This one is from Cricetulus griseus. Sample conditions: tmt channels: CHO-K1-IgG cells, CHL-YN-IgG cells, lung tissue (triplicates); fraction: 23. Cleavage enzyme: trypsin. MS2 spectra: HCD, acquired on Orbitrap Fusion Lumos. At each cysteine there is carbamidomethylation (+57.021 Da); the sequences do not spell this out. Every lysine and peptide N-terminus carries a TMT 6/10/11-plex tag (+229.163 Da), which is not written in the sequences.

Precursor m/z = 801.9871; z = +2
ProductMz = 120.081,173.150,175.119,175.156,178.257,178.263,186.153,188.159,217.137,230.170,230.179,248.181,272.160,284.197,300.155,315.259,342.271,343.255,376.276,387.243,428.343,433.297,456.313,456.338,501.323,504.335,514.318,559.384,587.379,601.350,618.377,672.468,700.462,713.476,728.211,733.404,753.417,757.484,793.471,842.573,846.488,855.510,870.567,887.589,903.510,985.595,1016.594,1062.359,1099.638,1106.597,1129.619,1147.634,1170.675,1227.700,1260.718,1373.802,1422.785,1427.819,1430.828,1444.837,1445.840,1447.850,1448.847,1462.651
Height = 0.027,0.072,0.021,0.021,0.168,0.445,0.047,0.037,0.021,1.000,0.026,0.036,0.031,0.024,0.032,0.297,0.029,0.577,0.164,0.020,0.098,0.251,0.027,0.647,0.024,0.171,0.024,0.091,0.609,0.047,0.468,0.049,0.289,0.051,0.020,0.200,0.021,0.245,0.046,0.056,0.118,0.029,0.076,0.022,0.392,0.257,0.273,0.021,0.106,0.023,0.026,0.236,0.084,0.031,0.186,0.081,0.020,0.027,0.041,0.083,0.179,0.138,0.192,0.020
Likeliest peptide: LLMLGLDNAGK
How sure: 99%
Runners-up: nothing close
PTMs: only the fixed ones | Formula: C66[13C]8H129N15[15N]2O19S | Error: +1.0 ppm | Intensity explained: 77% | Backbone bonds with an ion: 10 of 10 | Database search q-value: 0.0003 | Source protein: ADP-ribosylation factor-like protein 2 (Arl2, A0A9J7FT18) | Location: 19-29 | Residues whose order the peaks leave open: none
Peaks accounted for: intact tag (230.170); int LGL (284.197); a1 (315.259); b1 (343.255); y1 (376.276); a2 (428.343); y2 (433.297); b2 (456.338); y3 (504.335); a3 (559.384); b3 (587.379); y4-NH3 (601.350); y4 (618.377); a4 (672.468); b4 (700.462); y5 (733.404); b5 (757.484); p-NH3^2+ (793.471); a6 (842.573); y6 (846.488); b6 (870.567); y7 (903.510); b7 (985.595); y8 (1016.594); b8 (1099.638); y9-H2O (1129.619); y9 (1147.634); b9 (1170.675); b10 (1227.700); y10 (1260.718)